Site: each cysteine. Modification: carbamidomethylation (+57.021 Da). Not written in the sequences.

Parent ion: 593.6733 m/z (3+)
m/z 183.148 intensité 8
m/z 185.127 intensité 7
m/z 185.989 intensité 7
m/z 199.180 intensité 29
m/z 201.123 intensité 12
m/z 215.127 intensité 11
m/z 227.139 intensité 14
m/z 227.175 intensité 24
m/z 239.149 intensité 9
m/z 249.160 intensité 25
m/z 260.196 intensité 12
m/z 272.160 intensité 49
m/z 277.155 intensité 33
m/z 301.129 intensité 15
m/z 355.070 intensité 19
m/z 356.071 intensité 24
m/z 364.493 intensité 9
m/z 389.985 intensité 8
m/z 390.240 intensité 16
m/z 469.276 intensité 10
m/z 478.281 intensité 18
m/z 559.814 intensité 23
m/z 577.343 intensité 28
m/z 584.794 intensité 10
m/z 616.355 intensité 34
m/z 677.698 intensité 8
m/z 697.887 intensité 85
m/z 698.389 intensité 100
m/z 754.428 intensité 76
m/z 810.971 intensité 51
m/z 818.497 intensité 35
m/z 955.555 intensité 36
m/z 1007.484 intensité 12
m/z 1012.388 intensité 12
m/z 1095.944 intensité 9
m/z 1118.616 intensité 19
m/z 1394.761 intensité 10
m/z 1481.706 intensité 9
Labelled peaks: 260.196 [y2], 818.497 [y7], 955.555 [y8], 478.281 [y8²⁺], 1118.616 [y9], 559.814 [y9²⁺], 616.355 [y10²⁺], 1394.761 [y11], 697.887 [y11²⁺], 754.428 [y12²⁺], 810.971 [y13²⁺], 272.160 [b3], 469.276 [y8-H2O²⁺], 185.127 [AL internal], 199.180 [LL-CO internal], 227.175 [LL internal], 249.160 [LY-CO internal], 277.155 [LY internal], 301.129 [YH internal], 390.240 [LLY internal], 698.389 [y11²⁺ 13C]
Candidate sequences:
- SALLYLYHSTLEKLK (0.99)
Molecular formula: C84H135N19O23; Calculated monoisotopic mass: 1777.9978 Da; Error: +0.1 ppm; Bonds covered: 8 of 14; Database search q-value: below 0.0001; Measured neutral mass: 1777.998 Da; Residues the ladder does not order: S1-A2, S9-K13, L14-K15

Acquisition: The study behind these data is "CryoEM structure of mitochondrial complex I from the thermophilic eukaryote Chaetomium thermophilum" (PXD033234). Organism: Thermochaetoides thermophila. Purified complex I reduced with TCEP, alkylated with IAA, digested on S-Trap, C18 desalted; nanoLC on 50 cm C18 column, 45 min gradient, Orbitrap Fusion Lumos data-dependent HCD. Recorded for this sample: material: purified mitochondrial complex I. Proteins were subjected to digestion with trypsin. The spectra come from Orbitrap Fusion Lumos, and fragmentation was by HCD.